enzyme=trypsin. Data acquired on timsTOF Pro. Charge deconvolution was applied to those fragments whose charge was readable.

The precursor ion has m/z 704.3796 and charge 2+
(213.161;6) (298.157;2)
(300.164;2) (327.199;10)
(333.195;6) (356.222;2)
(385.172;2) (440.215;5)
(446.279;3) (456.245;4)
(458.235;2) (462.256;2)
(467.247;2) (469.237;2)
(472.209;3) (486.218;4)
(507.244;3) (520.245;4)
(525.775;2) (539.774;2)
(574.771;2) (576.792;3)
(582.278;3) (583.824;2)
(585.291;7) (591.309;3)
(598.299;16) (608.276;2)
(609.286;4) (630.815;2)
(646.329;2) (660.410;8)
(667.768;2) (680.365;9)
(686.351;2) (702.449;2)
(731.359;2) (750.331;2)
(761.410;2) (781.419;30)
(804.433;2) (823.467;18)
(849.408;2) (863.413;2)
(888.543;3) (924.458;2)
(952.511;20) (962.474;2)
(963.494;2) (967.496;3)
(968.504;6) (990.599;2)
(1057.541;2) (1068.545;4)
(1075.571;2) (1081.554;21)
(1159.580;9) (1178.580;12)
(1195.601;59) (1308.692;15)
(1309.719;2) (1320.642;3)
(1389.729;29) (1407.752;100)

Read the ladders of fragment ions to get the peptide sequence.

The precursor appears at m/z 704.3796 with charge 2+; its neutral mass is 1406.745 Da.

The y series goes from the C-terminus, and its starting value is water plus a proton (19.018):
y2 333.195: +314.177 = possibly K + W
y3 446.279: +113.084 = L/I
y? 660.410: +214.131 = possibly L/I + T
y? 823.467: +163.057 = Y
y? 952.511: +129.044 = E
y? 1081.554: +129.043 = E
y? 1195.601: +114.047 = N
y? 1308.692: +113.091 = L/I
What is left from the last y ion to MH+: 99.06 = V

b series, N-terminal end first, starting from the mass of a proton (1.007):
b2 213.161: +212.154 = possibly L/I + V
b3 327.199: +114.038 = N
b4 456.245: +129.046 = E
b5 585.291: +129.046 = E
b? 962.474: +377.183 = an unassigned stretch
b? 1075.571: +113.097 = L/I
Last b ion to whole peptide (MH+, less water): 314.17 = possibly K + W

Result: VLNEEY(214.131 Da)L(314.177 Da), incomplete where a mass is shown. L is written for L/I.

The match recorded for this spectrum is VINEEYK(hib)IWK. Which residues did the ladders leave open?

214.131 = K(hib) (calculated 214.132)
314.177 = WK (calculated 314.174)
Whole peptide: calculated 1406.745 Da, measured 1406.745.

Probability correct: 90%
Peaks accounted for:
y2 333.195
y3 446.279
y4 660.410
y5 823.467
y6 952.511
y7 1081.554
y8 1195.601
y8++ 598.299
y9 1308.692
b2 213.161
b3 327.199
b4 456.245
b5 585.291
b7 962.474
b8 1075.571
y8-NH3 1178.580
y9-NH3++ 646.329
b8-H2O 1057.541
precursor 1407.752
internal INEE 486.218
internal EYK(hib) 507.244